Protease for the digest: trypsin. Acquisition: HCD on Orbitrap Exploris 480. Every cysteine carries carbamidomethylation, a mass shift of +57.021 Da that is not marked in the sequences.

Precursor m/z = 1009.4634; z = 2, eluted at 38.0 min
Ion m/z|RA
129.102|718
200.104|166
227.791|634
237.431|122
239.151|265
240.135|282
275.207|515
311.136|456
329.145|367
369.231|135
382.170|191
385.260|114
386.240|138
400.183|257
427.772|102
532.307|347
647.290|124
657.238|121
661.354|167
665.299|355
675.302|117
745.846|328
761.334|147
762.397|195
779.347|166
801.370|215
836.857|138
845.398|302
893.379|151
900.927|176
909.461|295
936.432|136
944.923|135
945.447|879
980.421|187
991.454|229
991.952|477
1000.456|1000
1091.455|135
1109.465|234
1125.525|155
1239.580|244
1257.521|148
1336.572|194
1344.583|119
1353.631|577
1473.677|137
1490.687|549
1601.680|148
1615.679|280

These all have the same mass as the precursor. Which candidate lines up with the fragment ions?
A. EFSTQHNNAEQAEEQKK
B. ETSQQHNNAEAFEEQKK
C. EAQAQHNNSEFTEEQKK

C
Matched fragment ions of the b and y series: 4 for A, 4 for B and 19 for C.

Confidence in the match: 99%
Peaks accounted for: 129.10: y_1-H2O, 200.10: AQ internal, 275.21: y_2, 311.14: b_3-H2O, 329.15: b_3, 382.17: b_4-H2O, 386.24: y_3-NH3, 400.18: b_4, 532.31: y_4, 647.29: b_6-H2O, 661.35: y_5, 665.30: b_6, 745.85: y_12^2+, 761.33: b_7-H2O, 762.40: y_6, 779.35: b_7, 801.37: y_13-NH3^2+, 845.40: y_14^2+, 893.38: b_8, 900.93: y_15-NH3^2+, 909.46: y_7, 936.43: y_16-NH3^2+, 980.42: b_9, 1000.46: parent-H2O^2+, 1091.46: b_10-H2O, 1109.47: b_10, 1125.53: y_9, 1239.58: y_10, 1353.63: y_11, 1473.68: y_12-NH3, 1490.69: y_12, 1615.68: b_14